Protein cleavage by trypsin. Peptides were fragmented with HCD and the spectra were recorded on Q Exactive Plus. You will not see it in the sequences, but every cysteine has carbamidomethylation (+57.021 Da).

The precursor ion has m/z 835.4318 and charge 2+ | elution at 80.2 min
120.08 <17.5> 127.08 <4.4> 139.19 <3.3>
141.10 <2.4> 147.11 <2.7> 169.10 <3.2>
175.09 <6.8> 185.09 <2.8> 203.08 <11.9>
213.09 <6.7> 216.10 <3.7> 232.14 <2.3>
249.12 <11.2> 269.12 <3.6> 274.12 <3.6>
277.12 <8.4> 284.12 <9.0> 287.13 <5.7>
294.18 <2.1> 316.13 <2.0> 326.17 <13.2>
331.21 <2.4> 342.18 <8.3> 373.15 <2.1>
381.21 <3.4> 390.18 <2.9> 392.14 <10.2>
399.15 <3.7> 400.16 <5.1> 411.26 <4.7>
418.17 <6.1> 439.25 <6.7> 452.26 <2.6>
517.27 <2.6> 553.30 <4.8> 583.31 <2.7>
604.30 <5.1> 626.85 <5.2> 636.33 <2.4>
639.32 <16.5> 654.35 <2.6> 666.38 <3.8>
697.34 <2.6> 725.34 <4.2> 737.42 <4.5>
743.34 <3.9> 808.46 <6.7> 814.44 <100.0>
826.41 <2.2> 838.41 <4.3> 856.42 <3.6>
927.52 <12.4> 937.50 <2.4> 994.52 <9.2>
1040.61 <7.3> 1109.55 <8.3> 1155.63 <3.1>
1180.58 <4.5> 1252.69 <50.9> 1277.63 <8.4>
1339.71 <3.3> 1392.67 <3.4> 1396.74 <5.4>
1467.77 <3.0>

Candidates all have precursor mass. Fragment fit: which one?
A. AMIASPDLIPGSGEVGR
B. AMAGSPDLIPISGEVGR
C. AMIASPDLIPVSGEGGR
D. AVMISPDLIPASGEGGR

Final answer: B, AMAGSPDLIPISGEVGR. Matches among the b and y ions: 6 for A, 18 for B, 3 for C and 1 for D.

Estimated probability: 0.99
Ion assignments:
175.09  a2
185.09  internal-SP
203.08  b2
213.09  internal-PD
216.10  internal-AGS
232.14  y2
274.12  b3
326.17  internal-PDL
331.21  y3
390.18  a5
400.16  b5-H2O
411.26  internal-IPIS
418.17  b5
439.25  internal-PDLI
517.27  y5
583.31  internal-PISGEV
604.30  y6
626.85  y12^2+
743.34  b8
814.44  y8
838.41  b9-H2O
856.42  b9
927.52  y9
1040.61  y10
1155.63  y11
1252.69  y12
1339.71  y13
1396.74  y14
1467.77  y15
Probable co-eluting peptide: FEDPADGEAALTASFK (2+), giving y1 147.11, b2 277.12, y2 294.18, y3 381.21, b3 392.14, y5 553.30, y6 666.38, y7 737.42, y8 808.46, y9 937.50, y10 994.52, y11 1109.55, y12 1180.58, y13 1277.63, y14 1392.67